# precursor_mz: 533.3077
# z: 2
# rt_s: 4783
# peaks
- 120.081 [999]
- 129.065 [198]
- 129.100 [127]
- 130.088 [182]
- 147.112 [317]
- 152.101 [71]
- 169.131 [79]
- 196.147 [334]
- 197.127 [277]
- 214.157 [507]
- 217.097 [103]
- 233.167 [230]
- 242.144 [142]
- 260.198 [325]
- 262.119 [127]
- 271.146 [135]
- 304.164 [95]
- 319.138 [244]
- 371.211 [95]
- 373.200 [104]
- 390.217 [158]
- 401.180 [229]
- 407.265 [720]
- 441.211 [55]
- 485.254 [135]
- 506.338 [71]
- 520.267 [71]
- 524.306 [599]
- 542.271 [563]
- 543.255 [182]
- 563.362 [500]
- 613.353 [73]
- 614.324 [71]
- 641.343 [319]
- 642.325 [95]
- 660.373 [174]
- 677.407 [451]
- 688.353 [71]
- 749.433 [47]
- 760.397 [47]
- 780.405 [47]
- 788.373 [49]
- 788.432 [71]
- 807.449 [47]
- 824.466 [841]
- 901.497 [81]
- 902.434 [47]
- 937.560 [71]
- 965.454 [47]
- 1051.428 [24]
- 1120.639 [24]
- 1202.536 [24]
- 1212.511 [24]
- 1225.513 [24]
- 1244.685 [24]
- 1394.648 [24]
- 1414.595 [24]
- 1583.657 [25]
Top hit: QIFNGVFLK
P(correct): 99%
Chemical formula: C52H80N12O12 | Calculated mass: 1064.6019 Da | Precursor error: -1.0 ppm | Cleavages seen: 8 of 8 | Observed mass: 1064.601 Da
Labelled peaks: 120.081 is imm F; 824.466 is y7; 407.265 is y3; 524.306 is p-H2O²⁺; 542.271 is b5-H2O; 214.157 is a2; 563.362 is y5; 677.407 is y6; 260.198 is y2; 641.343 is b6-H2O; 147.112 is y1; 543.255 is b5-NH3; 130.088 is y1-NH3; 660.373 is y6-NH3; 485.254 is b4-H2O; 262.119 is int FN; 371.211 is b3-H2O; 642.325 is b6-NH3; 901.497 is b8-H2O; 506.338 is y4; 937.560 is y8; 807.449 is y7-NH3

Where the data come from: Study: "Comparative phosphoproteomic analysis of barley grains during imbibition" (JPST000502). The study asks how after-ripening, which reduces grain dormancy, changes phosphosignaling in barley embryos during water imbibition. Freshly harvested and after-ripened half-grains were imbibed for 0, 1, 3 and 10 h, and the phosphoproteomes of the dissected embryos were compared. Recorded for this sample: organism: Hordeum vulgare; strain: Golden Promise; material: embryo; extract: phosphopeptide enrichment (HAMMOC, titania). The protease used was trypsin. Analysis was carried out on TripleTOF 5600.